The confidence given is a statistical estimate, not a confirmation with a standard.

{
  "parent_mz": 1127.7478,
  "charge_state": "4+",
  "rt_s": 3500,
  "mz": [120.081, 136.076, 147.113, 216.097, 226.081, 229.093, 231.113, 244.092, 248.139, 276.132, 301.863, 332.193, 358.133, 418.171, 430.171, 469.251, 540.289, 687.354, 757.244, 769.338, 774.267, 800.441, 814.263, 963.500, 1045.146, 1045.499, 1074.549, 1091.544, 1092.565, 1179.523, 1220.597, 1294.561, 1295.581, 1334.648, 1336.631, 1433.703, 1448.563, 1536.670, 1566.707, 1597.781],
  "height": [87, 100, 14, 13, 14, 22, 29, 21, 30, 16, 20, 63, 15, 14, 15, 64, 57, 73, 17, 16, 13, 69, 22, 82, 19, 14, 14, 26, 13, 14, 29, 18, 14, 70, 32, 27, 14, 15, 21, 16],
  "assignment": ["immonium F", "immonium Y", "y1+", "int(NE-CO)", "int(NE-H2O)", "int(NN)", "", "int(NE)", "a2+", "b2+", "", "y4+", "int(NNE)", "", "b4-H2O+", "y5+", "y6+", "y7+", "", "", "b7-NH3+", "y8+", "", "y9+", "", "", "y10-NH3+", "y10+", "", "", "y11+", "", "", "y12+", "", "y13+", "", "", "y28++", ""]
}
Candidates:
1. QFGDNNDGM(+15.99)SFFPIDDNHGVM(+15.99)AINNEYVNEQYLFAHGGAK (0.90)
Precursor mass error: +1.7 ppm | Matched intensity: 77% | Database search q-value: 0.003 | Residues the ladder does not order: Q1-F2, G3-F12, P13-Y27, G37-A39

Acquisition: Proteins were subjected to digestion with trypsin. Fragment spectra were generated by HCD and measured on Q Exactive.